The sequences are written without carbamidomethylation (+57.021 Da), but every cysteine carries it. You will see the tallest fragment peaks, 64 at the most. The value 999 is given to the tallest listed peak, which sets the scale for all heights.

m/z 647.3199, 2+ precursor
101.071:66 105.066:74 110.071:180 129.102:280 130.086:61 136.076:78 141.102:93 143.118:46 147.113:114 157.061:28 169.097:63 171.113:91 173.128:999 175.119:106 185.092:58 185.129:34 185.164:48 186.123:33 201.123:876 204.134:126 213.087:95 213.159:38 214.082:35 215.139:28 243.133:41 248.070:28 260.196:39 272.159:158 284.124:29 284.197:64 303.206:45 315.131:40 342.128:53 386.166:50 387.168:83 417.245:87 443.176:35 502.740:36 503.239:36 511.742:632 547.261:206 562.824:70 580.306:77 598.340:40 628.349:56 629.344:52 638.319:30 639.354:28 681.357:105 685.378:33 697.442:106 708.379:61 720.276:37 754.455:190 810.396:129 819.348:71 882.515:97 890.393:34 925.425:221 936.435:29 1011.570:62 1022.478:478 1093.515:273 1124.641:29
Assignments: {"y1": 147.113, "y2": 204.134, "y3": 303.206, "y4": 417.245, "y5": 580.306, "y6": 681.357, "y7": 810.396, "y8": 925.425, "y9": 1022.478, "y9^2": 511.742, "y10": 1093.515, "y10^2": 547.261, "b2": 201.123, "b3": 272.159, "y1-H2O": 129.102, "y1-NH3": 130.086, "y2-H2O": 186.123, "y9-H2O^2": 502.740, "a2": 173.128, "precursor-H2O^2": 638.319, "int AP-CO": 141.102, "int AP": 169.097, "int PD-CO": 185.092, "int PD": 213.087, "int APD": 284.124, "int PDE": 342.128, "int PDET": 443.176, "Y immonium": 136.076, "y9-H2O^2 13C": 503.239}
Putative peptide: TVAPDETYNVGK (confidence 99%)
Elemental formula: C56H88N14O21
Monoisotopic mass: 1292.6248 Da
Error: +0.3 ppm
Share of listed intensity explained: 72%
Bond coverage: 10 of 11
Measured neutral mass: 1292.625 Da
Order not shown by the fragments: T1-V2
Further peaks fit a co-eluting peptide: VALEQGPPSLRK, charge 2, m/z 647.88; its peaks: b2 171.113, b3 284.197, y7 754.455, y8 882.515, y10 1124.641

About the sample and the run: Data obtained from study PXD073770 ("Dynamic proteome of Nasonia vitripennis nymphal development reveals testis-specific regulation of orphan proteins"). The sample was obtained from Nasonia vitripennis. Digestion: trypsin. The experiment used Q Exactive HF as its mass spectrometer.